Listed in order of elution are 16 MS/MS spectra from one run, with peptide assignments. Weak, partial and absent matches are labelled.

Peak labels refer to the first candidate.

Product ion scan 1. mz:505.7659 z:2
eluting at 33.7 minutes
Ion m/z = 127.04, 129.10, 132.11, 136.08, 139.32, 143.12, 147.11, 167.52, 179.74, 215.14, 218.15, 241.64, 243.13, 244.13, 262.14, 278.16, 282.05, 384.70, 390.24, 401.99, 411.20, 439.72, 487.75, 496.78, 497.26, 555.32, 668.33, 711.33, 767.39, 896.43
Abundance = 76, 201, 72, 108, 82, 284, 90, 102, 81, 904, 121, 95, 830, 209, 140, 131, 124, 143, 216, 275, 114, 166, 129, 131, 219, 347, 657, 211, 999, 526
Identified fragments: 147.11 y1; 262.14 y2; 390.24 y3; 668.33 y5; 767.39 y6; 896.43 y7; 243.13 b2; 129.10 y1-H2O; 244.13 y2-H2O; 439.72 y7-H2O++; 215.14 a2; 136.08 immonium Y
ID: IEVYDKDK with an M+1 precursor (prob. 0.99)
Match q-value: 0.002 | Precursor neutral mass: 1009.517 Da (M+1 peak)

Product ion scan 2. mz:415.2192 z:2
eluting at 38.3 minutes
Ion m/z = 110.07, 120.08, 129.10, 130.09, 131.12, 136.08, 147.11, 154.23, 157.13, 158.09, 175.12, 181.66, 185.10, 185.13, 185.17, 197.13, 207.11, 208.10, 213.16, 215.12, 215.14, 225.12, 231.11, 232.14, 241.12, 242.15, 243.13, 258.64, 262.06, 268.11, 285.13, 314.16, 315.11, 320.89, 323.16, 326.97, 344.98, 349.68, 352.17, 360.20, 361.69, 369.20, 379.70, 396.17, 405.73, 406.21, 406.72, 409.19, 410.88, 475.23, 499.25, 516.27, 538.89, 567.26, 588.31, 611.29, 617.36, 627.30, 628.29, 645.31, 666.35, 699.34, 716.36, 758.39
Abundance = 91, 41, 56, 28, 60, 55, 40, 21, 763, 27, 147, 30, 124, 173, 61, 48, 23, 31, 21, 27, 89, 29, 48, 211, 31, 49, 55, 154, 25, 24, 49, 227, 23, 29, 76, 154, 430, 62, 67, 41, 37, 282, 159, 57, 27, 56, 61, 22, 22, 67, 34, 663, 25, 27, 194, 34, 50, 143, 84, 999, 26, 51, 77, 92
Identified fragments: 175.12 y1; 232.14 y2; 369.20 y3; 516.27 y4; 258.64 y4++; 645.31 y5; 323.16 y5++; 758.39 y6; 379.70 y6++; 185.13 b2; 158.09 y1-NH3; 352.17 y3-NH3; 627.30 y5-H2O; 314.16 y5-H2O++; 157.13 a2; 406.21 p-H2O++; 215.14 LE-CO internal; 225.12 LE-H2O internal; 243.13 LE internal; 285.13 FH internal; 110.07 immonium H; 120.08 immonium F
ID: ALEFHGR (prob. 0.99)
Precursor error: -0.5 ppm | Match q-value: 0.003 | Precursor neutral mass: 828.424 Da

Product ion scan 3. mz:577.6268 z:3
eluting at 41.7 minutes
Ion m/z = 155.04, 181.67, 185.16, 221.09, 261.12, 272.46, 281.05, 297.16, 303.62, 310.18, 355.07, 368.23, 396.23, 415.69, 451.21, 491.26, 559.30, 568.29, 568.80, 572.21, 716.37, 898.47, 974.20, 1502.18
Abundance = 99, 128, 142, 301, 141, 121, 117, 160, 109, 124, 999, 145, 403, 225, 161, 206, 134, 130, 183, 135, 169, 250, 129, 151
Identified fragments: 716.37 y6; 491.26 b4; 415.69 b7++; 451.21 b8++; 568.29 y10-NH3++; 568.80 y10-NH3++ isotope
ID: KQSFSHDALPQSTQR with an M+1 precursor (prob. 0.80)
Precursor neutral mass: 1729.859 Da (M+1 peak)

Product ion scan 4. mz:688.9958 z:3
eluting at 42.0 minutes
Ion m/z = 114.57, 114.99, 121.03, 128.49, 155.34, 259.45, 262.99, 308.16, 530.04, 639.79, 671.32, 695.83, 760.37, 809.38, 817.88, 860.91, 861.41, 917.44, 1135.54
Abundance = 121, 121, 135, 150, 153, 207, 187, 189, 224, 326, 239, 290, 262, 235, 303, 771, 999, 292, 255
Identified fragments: 671.32 y6; 639.79 y11++; 760.37 y13++; 860.91 y15++; 917.44 y16++; 861.41 y15++ isotope
ID: ETISNLQVQHENHDSNAK with an M+1 precursor (prob. 0.90)
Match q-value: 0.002 | Precursor neutral mass: 2063.966 Da (M+1 peak)

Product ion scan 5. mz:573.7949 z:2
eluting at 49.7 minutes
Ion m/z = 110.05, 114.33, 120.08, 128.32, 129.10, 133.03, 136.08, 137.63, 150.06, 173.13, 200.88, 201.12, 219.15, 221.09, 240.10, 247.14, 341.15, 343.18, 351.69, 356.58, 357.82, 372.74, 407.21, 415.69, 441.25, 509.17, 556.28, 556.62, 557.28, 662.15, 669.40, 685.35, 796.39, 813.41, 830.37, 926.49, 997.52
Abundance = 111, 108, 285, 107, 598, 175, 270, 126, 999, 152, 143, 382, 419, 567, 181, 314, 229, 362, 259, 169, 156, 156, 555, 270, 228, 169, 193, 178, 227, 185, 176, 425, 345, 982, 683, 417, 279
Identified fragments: 150.06 y1; 221.09 y2; 685.35 b6; 343.18 b6++; 813.41 b7; 407.21 b7++; 926.49 b8; 997.52 b9; 796.39 b7-NH3; 441.25 AQQL internal
ID: VKEEAQQLAM (prob. 0.75)
Precursor neutral mass: 1145.575 Da

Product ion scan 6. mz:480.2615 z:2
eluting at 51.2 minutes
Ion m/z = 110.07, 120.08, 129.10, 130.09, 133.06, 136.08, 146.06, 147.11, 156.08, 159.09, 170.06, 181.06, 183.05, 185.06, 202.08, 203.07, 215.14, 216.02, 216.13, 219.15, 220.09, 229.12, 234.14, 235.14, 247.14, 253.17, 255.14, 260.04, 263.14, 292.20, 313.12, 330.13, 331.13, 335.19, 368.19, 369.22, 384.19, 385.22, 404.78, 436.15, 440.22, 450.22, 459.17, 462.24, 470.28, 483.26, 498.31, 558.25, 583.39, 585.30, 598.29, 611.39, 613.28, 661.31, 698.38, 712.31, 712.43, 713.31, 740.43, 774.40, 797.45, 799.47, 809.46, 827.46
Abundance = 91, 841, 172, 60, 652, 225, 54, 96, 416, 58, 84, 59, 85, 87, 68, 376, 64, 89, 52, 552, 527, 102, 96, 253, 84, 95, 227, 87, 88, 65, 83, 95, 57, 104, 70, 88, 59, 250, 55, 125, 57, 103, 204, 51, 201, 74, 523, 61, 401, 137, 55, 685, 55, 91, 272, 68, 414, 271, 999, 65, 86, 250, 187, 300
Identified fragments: 133.06 y1; 220.09 y2; 385.22 b3; 498.31 b4; 611.39 b5; 740.43 b6; 827.46 b7; 202.08 y2-H2O; 203.07 y2-NH3; 331.13 y3-H2O; 253.17 b2-NH3; 368.19 b3-NH3; 809.46 b7-H2O; 583.39 a5; 712.43 a6; 799.47 a7
ID: LRDLIESN (prob. 0.99)
Precursor error: +0.1 ppm | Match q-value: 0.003 | Precursor neutral mass: 958.508 Da | Specificity: one end was not made by the enzyme

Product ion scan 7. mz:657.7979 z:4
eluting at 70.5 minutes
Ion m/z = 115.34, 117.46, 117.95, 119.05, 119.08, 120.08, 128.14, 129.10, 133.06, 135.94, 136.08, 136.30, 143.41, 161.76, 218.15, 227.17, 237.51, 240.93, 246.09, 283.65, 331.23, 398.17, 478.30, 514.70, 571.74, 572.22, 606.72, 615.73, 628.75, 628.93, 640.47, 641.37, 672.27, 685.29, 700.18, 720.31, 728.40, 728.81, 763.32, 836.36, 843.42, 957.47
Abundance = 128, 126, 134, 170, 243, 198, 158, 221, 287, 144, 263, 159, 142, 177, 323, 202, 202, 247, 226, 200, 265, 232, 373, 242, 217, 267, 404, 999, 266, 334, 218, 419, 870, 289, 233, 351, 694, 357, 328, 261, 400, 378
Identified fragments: 218.15 y2; 331.23 y3; 478.30 y4; 641.37 y5; 728.40 y6; 843.42 y7; 957.47 y8; 615.73 b11++; 672.27 b12++; 728.81 b13++; 836.36 b15++; 129.10 y1-H2O; 606.72 b11-H2O++; 763.32 b14-H2O++; 227.17 LL internal; 398.17 SYF internal; 120.08 immonium F; 136.08 immonium Y
ID: SN(deam)GSDDHHNHQLLSQNDSYFLAK (prob. 0.80); SNGSDDHHN(deam)HQLLSQNDSYFLAK (prob. 0.05)
Precursor neutral mass: 2627.162 Da

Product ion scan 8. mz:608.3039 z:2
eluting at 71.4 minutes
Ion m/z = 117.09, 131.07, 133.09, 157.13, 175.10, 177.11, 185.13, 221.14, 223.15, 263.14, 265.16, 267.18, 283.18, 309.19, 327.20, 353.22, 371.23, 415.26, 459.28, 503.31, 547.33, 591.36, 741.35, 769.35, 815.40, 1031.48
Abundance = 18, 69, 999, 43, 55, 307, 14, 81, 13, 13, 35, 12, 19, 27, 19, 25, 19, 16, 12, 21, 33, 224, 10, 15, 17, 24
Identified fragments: 263.14 y2; 815.40 y7; 1031.48 y9; 185.13 b2; 157.13 a2
ID: ALSESTNLHPF (prob. 0.60)
Precursor neutral mass: 1214.593 Da

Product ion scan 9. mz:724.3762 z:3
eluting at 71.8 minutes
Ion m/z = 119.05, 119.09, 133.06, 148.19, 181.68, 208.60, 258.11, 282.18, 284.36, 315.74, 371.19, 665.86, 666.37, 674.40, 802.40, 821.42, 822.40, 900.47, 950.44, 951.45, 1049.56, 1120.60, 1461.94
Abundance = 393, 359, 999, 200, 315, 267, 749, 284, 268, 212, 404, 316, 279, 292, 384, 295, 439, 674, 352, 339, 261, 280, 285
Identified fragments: 821.42 y7; 665.86 y12++; 802.40 y15++; 900.47 y17++; 258.11 b2; 371.19 b3; 822.40 b8-H2O; 282.18 PLA internal
ID: QELPVSGEPLAVESPM(ox)TNKK with an M+1 precursor (prob. 0.90)
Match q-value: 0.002 | Precursor neutral mass: 2170.107 Da (M+1 peak)

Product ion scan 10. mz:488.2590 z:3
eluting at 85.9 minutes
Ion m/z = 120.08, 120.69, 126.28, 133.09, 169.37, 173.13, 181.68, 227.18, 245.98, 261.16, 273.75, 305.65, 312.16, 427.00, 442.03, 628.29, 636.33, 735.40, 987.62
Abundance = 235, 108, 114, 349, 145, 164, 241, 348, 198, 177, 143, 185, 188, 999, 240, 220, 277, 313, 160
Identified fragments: 261.16 y2; 636.33 y5; 735.40 y6; 312.16 b3; 628.29 b6; 120.08 immonium F
ID: PDVQSTVVEFVNK with an M+1 precursor (prob. 0.90)
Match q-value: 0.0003 | Precursor neutral mass: 1461.755 Da (M+1 peak)

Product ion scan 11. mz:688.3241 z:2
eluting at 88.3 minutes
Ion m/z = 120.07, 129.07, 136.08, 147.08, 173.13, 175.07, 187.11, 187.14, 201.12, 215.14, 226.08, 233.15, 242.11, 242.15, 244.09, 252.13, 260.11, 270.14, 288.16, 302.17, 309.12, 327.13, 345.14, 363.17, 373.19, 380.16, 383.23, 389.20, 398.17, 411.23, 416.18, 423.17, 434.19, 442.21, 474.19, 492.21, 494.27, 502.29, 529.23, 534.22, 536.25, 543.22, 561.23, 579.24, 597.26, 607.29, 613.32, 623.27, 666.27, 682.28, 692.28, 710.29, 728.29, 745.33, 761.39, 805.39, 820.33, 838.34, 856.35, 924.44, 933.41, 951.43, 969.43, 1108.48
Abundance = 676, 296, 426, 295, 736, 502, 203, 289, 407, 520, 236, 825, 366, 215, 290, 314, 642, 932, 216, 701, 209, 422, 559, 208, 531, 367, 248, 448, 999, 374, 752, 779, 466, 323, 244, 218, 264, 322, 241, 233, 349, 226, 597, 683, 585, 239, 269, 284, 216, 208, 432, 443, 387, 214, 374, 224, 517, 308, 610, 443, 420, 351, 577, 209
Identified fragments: 120.07 y1; 233.15 y2; 175.07 b2; 434.19 b5; 597.26 b6; 728.29 b7; 856.35 b8; 969.43 b9; 215.14 y2-H2O; 302.17 y3-H2O; 389.20 y4-H2O; 502.29 y5-H2O; 761.39 y7-H2O; 924.44 y8-H2O; 244.09 b3-H2O; 345.14 b4-H2O; 416.18 b5-H2O; 579.24 b6-H2O; 710.29 b7-H2O; 838.34 b8-H2O; 951.43 b9-H2O; 147.08 a2; 173.13 LS-CO internal; 201.12 LS internal; 242.15 QL internal; 260.11 MQ internal; 270.14 LSS-H2O internal; 288.16 LSS internal; 373.19 MQL internal; 423.17 YMQ internal; 536.25 YMQL internal; 136.08 immonium Y
ID: SSSTAYMQLSSLT (prob. 0.99)
Precursor error: -0.0 ppm | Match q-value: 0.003 | Precursor neutral mass: 1374.634 Da | Specificity: one end was not made by the enzyme

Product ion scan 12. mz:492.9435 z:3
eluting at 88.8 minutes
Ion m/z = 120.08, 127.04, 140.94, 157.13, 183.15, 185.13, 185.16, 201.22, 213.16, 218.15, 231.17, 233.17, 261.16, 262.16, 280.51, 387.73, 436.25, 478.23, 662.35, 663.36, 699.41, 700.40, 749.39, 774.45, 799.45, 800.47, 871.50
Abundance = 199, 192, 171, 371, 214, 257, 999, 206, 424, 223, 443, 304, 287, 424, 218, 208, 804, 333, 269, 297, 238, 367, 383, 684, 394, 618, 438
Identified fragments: 218.15 y2; 478.23 y4; 662.35 y6; 749.39 y7; 213.16 b2; 185.16 a2
ID: LVVAATTASALMEAK with an M+1 precursor (prob. 0.90)
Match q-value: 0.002 | Precursor neutral mass: 1475.809 Da (M+1 peak)

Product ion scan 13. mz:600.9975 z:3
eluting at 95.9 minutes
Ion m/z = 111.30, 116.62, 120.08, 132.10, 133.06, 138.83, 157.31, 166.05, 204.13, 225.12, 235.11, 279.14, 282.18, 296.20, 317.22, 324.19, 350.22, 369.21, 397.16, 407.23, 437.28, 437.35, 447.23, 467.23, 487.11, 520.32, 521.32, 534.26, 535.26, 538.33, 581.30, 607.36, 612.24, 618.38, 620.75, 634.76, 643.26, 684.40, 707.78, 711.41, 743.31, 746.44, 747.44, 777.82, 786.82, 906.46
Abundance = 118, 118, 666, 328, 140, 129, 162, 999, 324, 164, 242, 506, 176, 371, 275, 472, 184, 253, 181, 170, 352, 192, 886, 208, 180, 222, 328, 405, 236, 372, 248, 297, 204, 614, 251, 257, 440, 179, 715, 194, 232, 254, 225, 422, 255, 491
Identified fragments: 204.13 y2; 317.22 y3; 618.38 y6; 746.44 y7; 350.22 b3; 407.23 b4; 520.32 b5; 607.36 b6; 906.46 b9; 120.08 immonium F
ID: VIHGISPSDFQTSILGK with an M+2 precursor (prob. 0.99)
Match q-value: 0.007 | Precursor neutral mass: 1799.971 Da (M+2 peak)

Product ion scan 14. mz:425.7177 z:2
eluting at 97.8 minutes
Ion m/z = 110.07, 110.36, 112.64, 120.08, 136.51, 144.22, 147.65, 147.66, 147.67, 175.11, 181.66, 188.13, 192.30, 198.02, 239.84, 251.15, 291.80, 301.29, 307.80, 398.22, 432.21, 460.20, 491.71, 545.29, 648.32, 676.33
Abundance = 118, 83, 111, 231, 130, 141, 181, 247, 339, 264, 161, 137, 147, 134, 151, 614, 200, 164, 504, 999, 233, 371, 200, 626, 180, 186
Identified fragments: 175.11 y2; 251.15 b2; 398.22 b3; 545.29 b4; 676.33 b5; 110.07 immonium H; 120.08 immonium F
ID: LHFFMVG (prob. 0.90)
Precursor error: +0.1 ppm | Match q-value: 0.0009 | Precursor neutral mass: 849.421 Da | Specificity: one end was not made by the enzyme

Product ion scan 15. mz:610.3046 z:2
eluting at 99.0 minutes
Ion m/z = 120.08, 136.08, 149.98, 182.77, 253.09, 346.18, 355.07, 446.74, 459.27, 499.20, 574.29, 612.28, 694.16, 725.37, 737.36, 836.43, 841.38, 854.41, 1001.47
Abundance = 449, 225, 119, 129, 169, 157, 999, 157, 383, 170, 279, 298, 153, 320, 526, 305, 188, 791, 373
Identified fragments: 253.09 b2; 499.20 b4; 612.28 b5; 725.37 b6; 854.41 b7; 1001.47 b8; 120.08 immonium F
ID: DHM(ox)VLLEFVT (prob. 0.99)
Precursor error: -0.7 ppm | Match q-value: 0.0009 | From protein: Green fluorescent protein (GFP, P42212) | Protein positions: 216-225 | Taxon: Aequorea victoria | Precursor neutral mass: 1218.595 Da | Specificity: one end was not made by the enzyme

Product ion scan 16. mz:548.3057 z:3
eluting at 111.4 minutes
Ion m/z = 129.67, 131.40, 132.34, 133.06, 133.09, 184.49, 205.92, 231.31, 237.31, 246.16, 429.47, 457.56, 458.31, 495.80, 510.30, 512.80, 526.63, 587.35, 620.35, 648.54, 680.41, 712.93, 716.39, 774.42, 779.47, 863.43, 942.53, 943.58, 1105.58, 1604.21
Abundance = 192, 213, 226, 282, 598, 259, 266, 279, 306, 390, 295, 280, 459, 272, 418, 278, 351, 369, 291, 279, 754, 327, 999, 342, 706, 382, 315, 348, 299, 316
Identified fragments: 246.16 y2; 458.31 y4; 587.35 y5; 716.39 y6; 863.43 y7; 510.30 b5; 680.41 b7; 779.47 b8
ID: KPANVVAVM(ox)EELVAR with an M+1 precursor (prob. 0.99)
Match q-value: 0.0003 | Precursor neutral mass: 1641.895 Da (M+1 peak)

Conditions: Source organism: Arabidopsis thaliana. Leaf extracts immunoprecipitated with anti-GFP magnetic beads (µMACS), on-bead trypsin digestion, stage-tip desalting; nanoLC C18 (Waters BEH, 25 cm) on Orbitrap Eclipse, DDA HCD, label-free iBAQ quantification in MaxQuant. Conditions of this sample: material: leaf; extract: anti-GFP immunoprecipitate, on-bead tryptic digest. enzyme=trypsin.